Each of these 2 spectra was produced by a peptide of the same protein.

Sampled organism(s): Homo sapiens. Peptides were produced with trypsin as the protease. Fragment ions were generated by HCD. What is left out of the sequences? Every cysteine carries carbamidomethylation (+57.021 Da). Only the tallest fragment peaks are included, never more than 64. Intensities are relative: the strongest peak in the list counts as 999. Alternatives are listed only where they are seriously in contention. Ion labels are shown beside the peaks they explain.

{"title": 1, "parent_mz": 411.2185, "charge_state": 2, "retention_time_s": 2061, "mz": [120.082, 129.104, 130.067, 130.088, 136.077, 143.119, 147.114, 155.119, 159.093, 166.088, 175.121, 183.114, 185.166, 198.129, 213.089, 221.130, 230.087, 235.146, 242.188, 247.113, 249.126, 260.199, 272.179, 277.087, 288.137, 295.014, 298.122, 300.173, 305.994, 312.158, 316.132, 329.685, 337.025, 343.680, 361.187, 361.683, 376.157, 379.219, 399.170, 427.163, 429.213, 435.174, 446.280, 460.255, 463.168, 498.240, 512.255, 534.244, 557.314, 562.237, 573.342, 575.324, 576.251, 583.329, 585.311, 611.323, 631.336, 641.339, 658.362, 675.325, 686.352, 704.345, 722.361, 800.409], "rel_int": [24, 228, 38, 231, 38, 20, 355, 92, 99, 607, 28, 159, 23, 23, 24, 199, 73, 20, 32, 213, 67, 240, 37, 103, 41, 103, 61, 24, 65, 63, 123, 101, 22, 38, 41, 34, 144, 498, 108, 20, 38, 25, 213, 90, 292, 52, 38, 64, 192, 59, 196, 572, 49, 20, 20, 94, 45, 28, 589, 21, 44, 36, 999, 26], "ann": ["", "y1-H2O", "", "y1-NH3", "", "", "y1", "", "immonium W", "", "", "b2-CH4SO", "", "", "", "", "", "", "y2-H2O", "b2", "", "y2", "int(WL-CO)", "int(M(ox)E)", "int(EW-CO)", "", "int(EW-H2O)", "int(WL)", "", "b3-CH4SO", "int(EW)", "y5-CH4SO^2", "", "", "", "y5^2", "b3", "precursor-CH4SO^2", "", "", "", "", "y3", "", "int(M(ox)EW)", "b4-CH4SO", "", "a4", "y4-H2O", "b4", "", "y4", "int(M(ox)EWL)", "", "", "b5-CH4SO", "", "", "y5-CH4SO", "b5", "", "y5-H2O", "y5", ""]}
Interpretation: VM(ox)EWLK (prob. 99%)

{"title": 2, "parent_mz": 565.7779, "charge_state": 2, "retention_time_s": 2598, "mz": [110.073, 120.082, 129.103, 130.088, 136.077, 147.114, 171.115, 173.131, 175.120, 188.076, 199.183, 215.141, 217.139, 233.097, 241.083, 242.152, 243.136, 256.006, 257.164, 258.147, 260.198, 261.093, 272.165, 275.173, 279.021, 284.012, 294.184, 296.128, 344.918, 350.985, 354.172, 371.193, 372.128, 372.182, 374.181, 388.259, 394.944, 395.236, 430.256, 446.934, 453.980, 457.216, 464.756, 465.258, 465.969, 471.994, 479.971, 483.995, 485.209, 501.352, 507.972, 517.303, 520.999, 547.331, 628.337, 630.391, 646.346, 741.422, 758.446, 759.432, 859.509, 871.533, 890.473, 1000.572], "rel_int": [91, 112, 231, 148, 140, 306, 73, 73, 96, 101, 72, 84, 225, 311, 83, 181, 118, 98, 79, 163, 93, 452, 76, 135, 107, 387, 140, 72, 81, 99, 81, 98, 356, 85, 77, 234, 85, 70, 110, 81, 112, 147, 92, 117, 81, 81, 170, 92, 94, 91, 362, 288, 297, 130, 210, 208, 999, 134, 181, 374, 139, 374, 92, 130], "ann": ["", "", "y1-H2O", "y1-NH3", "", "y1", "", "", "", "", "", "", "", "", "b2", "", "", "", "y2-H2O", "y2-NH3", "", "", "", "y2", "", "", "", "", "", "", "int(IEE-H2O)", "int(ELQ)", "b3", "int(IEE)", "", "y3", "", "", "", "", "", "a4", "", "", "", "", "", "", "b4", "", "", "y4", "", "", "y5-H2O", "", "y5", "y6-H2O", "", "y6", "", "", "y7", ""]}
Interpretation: (pyro)-QEMIEELQK (prob. 99%)

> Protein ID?
General transcription and DNA repair factor IIH helicase/translocase subunit XPB (ERCC3, P19447).

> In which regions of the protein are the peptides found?
QEMIEELQK (274-282), VMEWLK (426-431).

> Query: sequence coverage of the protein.
Coverage = 15/782 residues = 2%.